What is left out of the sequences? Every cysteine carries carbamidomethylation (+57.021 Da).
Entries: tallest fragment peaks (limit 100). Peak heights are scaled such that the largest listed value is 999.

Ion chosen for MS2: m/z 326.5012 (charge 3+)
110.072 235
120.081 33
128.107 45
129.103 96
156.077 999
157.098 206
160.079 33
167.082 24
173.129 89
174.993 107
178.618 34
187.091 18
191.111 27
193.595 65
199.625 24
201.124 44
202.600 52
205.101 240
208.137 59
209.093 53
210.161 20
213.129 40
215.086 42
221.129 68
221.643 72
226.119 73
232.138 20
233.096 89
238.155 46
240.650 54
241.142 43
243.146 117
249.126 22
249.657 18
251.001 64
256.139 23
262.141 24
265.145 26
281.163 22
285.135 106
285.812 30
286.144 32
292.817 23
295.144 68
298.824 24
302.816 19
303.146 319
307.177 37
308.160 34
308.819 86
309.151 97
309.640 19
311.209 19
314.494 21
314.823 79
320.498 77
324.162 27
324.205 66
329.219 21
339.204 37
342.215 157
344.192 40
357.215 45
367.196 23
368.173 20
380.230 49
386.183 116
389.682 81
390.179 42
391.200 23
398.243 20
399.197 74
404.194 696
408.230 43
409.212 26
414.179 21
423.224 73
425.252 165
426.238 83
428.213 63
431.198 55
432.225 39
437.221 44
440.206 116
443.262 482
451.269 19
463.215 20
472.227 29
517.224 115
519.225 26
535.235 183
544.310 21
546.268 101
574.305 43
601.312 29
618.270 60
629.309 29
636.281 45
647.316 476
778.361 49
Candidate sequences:
1. NKVTMTFH (99%)
Modifications: none; Explained intensity: 60%; Backbone bonds with an ion: 7 of 7; Organism: Homo sapiens; Precursor neutral mass: 976.482 Da; Residues the ladder does not order: none
What each peak is:
* 110.072 = imm. H
* 120.081 = imm. F
* 156.077 = y1
* 173.129 = internal VT-28
* 193.595 = y3-18^2
* 201.124 = internal VT
* 202.600 = y3^2
* 205.101 = internal TM-28
* 213.129 = b4-18^2
* 215.086 = internal TM-18
* 221.129 = internal TF-28
* 226.119 = b2-17
* 233.096 = internal TM
* 243.146 = b2
* 249.126 = internal TF
* 285.135 = y2-18
* 303.146 = y2
* 309.640 = y5-18^2
* 311.209 = internal KVT-18
* 320.498 = prec-18^3
* 324.205 = b3-18
* 329.219 = internal KVT
* 342.215 = b3
* 386.183 = y3-18
* 404.194 = y3
* 423.224 = y7-18^2
* 425.252 = b4-18
* 426.238 = b4-17
* 432.225 = y7^2
* 443.262 = b4
* 517.224 = y4-18
* 535.235 = y4
* 574.305 = b5
* 618.270 = y5-18
* 636.281 = y5

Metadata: Taxon: Homo sapiens. Precursors were fragmented using HCD.